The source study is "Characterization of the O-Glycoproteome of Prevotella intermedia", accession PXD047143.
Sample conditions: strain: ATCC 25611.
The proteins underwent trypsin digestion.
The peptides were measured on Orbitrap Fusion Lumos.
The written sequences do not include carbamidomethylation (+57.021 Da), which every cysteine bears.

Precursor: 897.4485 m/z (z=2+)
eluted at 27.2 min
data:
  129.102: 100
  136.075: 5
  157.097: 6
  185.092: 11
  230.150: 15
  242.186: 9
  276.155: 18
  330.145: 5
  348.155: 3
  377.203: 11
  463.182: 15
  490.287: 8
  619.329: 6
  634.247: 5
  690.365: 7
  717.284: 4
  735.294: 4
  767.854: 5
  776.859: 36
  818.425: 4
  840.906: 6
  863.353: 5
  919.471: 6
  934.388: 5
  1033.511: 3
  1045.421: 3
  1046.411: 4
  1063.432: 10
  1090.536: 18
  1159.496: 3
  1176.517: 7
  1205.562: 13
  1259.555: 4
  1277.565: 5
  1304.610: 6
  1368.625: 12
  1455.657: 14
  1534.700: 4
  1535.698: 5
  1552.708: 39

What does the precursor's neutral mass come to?
That works out to 1792.882 Da: (m/z − 1.00728) × 2.

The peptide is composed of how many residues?
16 residues long.

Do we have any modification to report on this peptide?
Nope.

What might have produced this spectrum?
LKPSYDGNTQAELTKE 99%

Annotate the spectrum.
136.075 -> immonium Y, 157.097 -> internal PS-CO, 185.092 -> internal PS, 230.150 -> internal TK, 242.186 -> b2, 276.155 -> y2, 330.145 -> internal PSY-H2O, 348.155 -> internal PSY, 377.203 -> y3, 463.182 -> internal PSYD, 490.287 -> y4, 619.329 -> y5, 634.247 -> internal PSYDGN, 690.365 -> y6, 767.854 -> y14-H2O++, 776.859 -> y14++, 818.425 -> y7, 840.906 -> y15++, 919.471 -> y8, 1033.511 -> y9, 1090.536 -> y10, 1205.562 -> y11, 1304.610 -> b12, 1368.625 -> y12, 1455.657 -> y13, 1534.700 -> y14-H2O, 1535.698 -> y14-H2O isotope, 1552.708 -> y14

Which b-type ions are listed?
b2 and b12.

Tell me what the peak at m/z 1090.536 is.
m/z 1090.536: y10, the last 10 residues (GNTQAELTKE), charge 1+.

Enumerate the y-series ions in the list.
y2, y3, y4, y5, y6, y7, y8, y9, y10, y11, y12, y13, y14 and y15.